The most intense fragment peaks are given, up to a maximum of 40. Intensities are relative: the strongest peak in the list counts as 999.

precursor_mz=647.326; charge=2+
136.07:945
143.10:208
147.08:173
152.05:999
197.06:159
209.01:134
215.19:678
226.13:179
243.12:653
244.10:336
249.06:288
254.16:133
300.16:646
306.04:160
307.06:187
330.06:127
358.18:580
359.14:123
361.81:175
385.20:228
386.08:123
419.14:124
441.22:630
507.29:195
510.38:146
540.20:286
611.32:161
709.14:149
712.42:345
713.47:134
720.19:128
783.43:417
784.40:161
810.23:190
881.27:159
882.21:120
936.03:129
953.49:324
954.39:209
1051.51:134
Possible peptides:
1. LEGLATAVT[Phospho]PNK (confident, 98%)
Modifications: phosphorylation on T9
Elemental formula: C53H93N14O21P
Share of listed intensity explained: 55%
Precursor neutral mass: 1292.637 Da
Stretches of unproven order: L1-E2, T6-T9, P10-N11
Peak identities: 147.08 (y1 +K) | 358.18 (y3 +PN) | 810.23 (y7) | 881.27 (y8 +A) | 1051.51 (y10 +GL) | 243.12 (b2 +LE) | 300.16 (b3 +G) | 540.20 (y5-98) | 611.32 (y6-98) | 712.42 (y7-98) | 783.43 (y8-98) | 953.49 (y10-98) | 215.19 (a2) | 385.20 (a4) | 441.22 (y4-98 or y8^2) | 359.14 (y3+i) | 713.47 (y7-98+i) | 784.40 (y8-98+i) | 954.39 (y10-98+i)

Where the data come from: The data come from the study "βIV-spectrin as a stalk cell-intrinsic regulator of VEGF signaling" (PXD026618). Species of origin: Mus musculus. Recorded for this sample: material: endothelial cells; extract: phosphopeptide enrichment, TiO2. MS/MS acquired on Orbitrap Fusion Lumos. Low-resolution MS/MS; allow 0.5 m/z on fragment masses.